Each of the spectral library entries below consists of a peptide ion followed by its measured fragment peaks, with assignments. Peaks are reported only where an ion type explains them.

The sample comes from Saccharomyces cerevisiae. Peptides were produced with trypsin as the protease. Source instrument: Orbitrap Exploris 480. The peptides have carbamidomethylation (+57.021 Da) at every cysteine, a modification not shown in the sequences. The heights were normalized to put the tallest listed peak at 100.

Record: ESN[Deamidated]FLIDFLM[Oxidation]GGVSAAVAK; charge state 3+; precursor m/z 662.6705
[
(102.055,12) "a1";
(120.081,85) "imm. F";
(129.102,14) "y1-H2O";
(130.086,9) "y1-NH3";
(147.113,8) "y1";
(199.073,8) "b2-H2O";
(199.181,9) "int. LI-CO";
(205.065,6) "int. M[Oxidation]G";
(218.150,17) "y2";
(227.178,7) "int. LI";
(235.107,43) "int. N[Deamidated]F-CO";
(261.159,6) "int. FL";
(263.103,20) "int. N[Deamidated]F";
(317.218,14) "y3";
(342.203,10) "int. LID";
(376.187,36) "int. N[Deamidated]FL";
(388.257,15) "y4";
(459.294,11) "y5";
(461.166,28) "b4-H2O";
(479.185,7) "b4";
(489.274,8) "int. N[Deamidated]FLI";
(510.282,8) "y11^2";
(546.330,38) "y6";
(574.251,22) "b5-H2O";
(645.392,16) "y7";
(687.340,11) "b6-H2O";
(702.412,16) "y8";
(759.435,100) "y9";
(820.373,11) "b7";
(842.479,26) "y10-CH4SO";
(906.472,45) "y10"
]
Probability correct: 95%